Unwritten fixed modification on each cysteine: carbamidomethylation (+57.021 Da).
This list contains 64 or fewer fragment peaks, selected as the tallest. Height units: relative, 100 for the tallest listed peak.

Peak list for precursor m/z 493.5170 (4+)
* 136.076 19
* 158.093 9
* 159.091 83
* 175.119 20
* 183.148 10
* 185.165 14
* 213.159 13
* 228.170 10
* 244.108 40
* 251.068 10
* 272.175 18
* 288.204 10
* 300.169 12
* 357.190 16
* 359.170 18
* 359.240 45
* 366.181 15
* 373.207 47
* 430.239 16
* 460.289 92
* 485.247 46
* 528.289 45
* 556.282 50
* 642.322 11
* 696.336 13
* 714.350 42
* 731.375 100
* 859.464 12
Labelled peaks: Imm-W at 159.09 | IV-CO internal at 185.17 | IV internal at 213.16 | VK internal at 228.17 | GW internal at 244.11 | WI-CO internal at 272.18 | WI internal at 300.17 | b3 at 357.19 | PFN internal at 359.17 | y3 at 373.21 | y7 2+ at 430.24 | b5 at 485.25 | a6 at 528.29 | b6 at 556.28 | b8-H2O at 696.34 | b8 at 714.35 | y6 at 731.38 | y7 at 859.46
Candidate peptides: {"AREAGATGWIVKPFNPEK": "strong, 90%"}
Modified residues: none; Theoretical neutral mass: 1970.0374 Da; Error: +0.8 ppm; Explained intensity: 71%; Bonds covered: 7 of 17; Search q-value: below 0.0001; Measured neutral mass: 1970.039 Da

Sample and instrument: Organism of origin: Caulobacter vibrioides. The sample: strain: NA1000 derivative; material: cells; extract: anti-FLAG co-immunoprecipitation after formaldehyde crosslinking. The sample was digested using trypsin. The peptide ions were fragmented by HCD; the mass spectrometer was Q Exactive Plus.